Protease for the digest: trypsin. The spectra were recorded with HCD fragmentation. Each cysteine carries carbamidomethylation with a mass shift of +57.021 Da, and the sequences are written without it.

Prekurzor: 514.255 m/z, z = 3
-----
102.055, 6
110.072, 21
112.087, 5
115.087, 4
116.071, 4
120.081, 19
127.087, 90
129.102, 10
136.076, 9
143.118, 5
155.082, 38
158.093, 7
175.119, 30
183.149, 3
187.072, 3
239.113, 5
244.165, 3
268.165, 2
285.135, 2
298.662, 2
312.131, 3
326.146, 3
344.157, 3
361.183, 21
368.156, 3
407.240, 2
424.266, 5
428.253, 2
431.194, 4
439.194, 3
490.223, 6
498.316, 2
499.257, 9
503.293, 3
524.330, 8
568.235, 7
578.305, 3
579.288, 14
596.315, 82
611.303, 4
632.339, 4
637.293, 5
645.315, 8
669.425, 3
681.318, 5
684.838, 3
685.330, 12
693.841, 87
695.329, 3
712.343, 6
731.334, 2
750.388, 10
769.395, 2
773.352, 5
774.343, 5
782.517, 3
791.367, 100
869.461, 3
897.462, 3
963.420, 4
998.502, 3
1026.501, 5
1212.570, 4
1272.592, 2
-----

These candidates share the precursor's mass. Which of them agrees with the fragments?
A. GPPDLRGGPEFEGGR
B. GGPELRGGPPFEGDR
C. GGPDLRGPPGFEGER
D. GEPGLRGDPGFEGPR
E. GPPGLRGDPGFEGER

GPPGLRGDPGFEGER, choice E. b and y ions matched in the spectrum: 6 for A, 1 for B, 8 for C, 3 for D and 10 for E.

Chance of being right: 0.99
What each peak is: y1 = 175.119, y3 = 361.183, y4 = 490.223, y5 = 637.293, y7 = 791.367, y9 = 963.420, y12(2+) = 645.315, y13(2+) = 693.841, b2 = 155.082, b8 = 750.388, y1-17 = 158.093, y3-17 = 344.157, y7-18 = 773.352, y7-17 = 774.343, y12-17 = 1272.592, y13-18(2+) = 684.838, y13-17(2+) = 685.330, a2 = 127.087, int(EG) = 187.072, int(PGL) = 268.165, int(PGLR) = 424.266, int(PGFE) = 431.194, int(PGLRGD) = 596.315, E immonium = 102.055, R-17 immonium = 112.087, F immonium = 120.081